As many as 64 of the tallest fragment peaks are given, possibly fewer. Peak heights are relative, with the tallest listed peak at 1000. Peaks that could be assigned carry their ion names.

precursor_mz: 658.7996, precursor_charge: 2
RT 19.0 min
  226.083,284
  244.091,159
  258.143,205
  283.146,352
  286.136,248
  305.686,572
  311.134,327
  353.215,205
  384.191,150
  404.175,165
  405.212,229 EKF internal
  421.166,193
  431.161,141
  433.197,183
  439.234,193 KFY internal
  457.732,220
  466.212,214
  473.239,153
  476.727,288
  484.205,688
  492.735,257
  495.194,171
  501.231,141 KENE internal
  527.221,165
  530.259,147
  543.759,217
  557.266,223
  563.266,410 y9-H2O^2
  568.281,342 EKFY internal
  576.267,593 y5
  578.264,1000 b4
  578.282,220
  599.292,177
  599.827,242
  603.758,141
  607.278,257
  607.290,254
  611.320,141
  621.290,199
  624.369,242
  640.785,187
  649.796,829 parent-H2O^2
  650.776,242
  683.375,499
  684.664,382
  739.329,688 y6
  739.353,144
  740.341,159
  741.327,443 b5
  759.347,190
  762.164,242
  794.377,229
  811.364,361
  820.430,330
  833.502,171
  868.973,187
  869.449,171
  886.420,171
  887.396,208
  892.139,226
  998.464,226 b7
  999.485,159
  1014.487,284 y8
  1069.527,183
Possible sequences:
#1 (ac)-MEKFYKENEG	highly likely, 95%
Elemental formula: C58H85N13O20S
From protein: Transcription elongation factor A protein-like 5 (Tceal5, Q8CCT4)
Location: 1-10
Protein's organism: Mus musculus

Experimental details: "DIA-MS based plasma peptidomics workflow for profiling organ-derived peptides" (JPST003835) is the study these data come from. The biological source of the sample is Mus musculus. Sample details: material: cerebellum; extract: endogenous peptide extract. Proteolytic digestion was not part of the sample preparation. Data were collected on timsTOF HT.